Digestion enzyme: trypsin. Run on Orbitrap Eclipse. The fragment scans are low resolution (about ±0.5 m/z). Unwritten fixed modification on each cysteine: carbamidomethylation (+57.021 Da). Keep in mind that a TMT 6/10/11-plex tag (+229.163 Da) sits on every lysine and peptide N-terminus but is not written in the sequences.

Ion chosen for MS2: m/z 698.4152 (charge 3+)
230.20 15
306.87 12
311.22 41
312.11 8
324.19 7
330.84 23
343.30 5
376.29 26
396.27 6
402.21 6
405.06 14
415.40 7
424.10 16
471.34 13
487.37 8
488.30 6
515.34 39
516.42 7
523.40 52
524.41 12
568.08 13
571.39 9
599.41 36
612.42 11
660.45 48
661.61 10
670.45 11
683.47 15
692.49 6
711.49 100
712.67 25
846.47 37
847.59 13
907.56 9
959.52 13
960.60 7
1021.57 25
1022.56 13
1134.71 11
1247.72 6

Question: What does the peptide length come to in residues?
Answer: The peptide is 14 residues long.

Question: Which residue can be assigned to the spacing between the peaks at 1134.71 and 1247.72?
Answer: Gap 113.01: leucine or isoleucine (L/I), residue mass 113.08.

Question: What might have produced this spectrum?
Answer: DGLPVPVNIIWHFK
Conf.: 99%

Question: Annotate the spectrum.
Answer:
711.49 → b5+
523.40 → y2+
660.45 → y3+
515.34 → b3+
846.47 → y4+
376.29 → y1+
1021.57 → b8+
712.67 → b5+ M+1
330.84 → y3++
683.47 → a5+ or y9-NH3++
405.06 → b6++
568.08 → b9++
959.52 → y5+
1022.56 → b8+ M+1
847.59 → y4+ M+1
306.87 → b4++
524.41 → y2+ M+1
1134.71 → b9+
612.42 → b4+
661.61 → y3+ M+1
907.56 → b7+
487.37 → a3+
516.42 → b3+ M+1
960.60 → y5+ M+1
396.27 → y7+++
402.21 → b2+
1247.72 → b10+

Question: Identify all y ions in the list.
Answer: y1, y2, y3, y4, y5 and y7.